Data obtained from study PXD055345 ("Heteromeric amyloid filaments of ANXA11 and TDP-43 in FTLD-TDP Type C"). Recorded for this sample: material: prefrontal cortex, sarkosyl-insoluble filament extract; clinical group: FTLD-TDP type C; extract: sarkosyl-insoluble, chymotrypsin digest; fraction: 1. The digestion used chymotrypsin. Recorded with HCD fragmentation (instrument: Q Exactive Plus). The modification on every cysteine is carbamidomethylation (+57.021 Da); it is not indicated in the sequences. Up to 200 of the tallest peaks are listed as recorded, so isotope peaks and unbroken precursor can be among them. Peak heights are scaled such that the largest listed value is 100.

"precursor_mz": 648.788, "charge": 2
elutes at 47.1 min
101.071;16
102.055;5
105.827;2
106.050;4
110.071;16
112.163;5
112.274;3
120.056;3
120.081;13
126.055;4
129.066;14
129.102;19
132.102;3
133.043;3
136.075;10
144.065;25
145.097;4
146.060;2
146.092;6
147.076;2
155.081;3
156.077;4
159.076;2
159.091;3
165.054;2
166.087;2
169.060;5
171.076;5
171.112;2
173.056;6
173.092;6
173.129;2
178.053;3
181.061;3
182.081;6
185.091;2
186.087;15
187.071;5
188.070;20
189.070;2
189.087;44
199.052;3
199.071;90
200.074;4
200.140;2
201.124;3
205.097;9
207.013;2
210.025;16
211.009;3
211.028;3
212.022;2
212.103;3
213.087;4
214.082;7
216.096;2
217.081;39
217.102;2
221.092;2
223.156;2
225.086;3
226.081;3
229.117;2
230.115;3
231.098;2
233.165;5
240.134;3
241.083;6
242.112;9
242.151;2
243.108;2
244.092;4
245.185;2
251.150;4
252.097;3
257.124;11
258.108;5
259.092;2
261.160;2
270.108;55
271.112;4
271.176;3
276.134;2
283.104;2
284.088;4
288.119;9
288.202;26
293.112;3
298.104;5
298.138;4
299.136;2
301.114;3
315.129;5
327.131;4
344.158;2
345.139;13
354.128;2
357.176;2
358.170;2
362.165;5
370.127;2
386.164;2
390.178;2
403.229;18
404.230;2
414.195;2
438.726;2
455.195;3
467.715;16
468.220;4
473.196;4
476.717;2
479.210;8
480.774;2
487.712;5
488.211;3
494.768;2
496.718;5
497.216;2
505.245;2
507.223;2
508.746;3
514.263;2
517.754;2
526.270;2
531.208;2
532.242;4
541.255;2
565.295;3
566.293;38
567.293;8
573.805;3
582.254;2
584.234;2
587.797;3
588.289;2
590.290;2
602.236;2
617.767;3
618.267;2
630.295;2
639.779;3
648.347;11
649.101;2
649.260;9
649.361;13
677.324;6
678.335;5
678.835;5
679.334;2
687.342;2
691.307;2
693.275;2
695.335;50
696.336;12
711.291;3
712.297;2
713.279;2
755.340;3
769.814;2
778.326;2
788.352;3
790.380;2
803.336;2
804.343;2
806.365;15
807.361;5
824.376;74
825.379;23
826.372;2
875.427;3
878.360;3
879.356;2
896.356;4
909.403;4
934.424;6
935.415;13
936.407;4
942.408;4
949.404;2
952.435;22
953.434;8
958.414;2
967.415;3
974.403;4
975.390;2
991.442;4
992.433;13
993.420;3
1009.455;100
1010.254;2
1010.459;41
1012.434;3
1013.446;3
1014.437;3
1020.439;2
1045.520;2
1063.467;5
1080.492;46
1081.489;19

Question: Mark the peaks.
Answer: 1009.455 y8, 199.071 b2-H2O, 824.376 y6, 270.108 b3-H2O, 695.335 y5, 1080.492 y9, 189.087 a2, 1010.459 y8 isotope, 217.081 b2, 566.293 y4, 288.202 y2, 825.379 y6 isotope, 952.435 y7, 1081.489 y9 isotope, 403.229 y3, 101.071 imm Q, 467.715 y7-H2O 2+, 186.087 internal-GQ, 806.365 y6-H2O, 129.066 internal-AG, 992.433 y8-NH3, 345.139 b4, 935.415 y7-NH3, 696.336 y5 isotope, 257.124 internal-AGQ, 136.075 imm Y, 288.119 b3, 953.434 y7 isotope, 567.293 y4 isotope, 173.092 internal-TA, 241.083 internal-EE-H2O, 677.324 y5-H2O, 934.424 y7-H2O, 496.718 y8-NH3 2+, 102.055 imm E, 1063.467 y9-NH3, 807.361 y6-H2O isotope, 258.108 internal-QE, 315.129 internal-GQE, 200.074 b2-H2O isotope, 532.242 y9-NH3 2+, 468.220 y7-H2O 2+ isotope, 145.097 internal-TA-CO, 327.131 b4-H2O, 473.196 b5, 271.112 b3-H2O isotope, 991.442 y8-H2O, 132.102 y1, 293.112 internal-EY, 155.081 internal-TA-H2O, 271.176 y2-NH3, 212.103 internal-TAG-H2O, 230.115 internal-TAG, 639.779 parent-H2O 2+, 497.216 y8-NH3 2+ isotope, 386.164 internal-AGQE, 602.236 b6, 404.230 y3 isotope, 584.234 b6-H2O, 259.092 internal-EE, 476.717 y7 2+, 358.170 internal-TAGQ, 231.098 internal-EE-CO

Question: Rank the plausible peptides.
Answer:
#1 DTAGQEEYDRL [0.99]

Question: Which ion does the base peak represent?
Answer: The signal at m/z 1009.455 is annotated y8: the last 8 residues (GQEEYDRL), charge 1+.

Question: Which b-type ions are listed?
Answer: b2, b3, b4, b5 and b6.

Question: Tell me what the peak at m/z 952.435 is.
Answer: The peak at m/z 952.435 is the ion y7, which here means the last 7 residues (QEEYDRL), charge 1+.

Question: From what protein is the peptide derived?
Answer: Rho-related GTP-binding protein RhoG (RHOG, P84095), residues 57 to 67.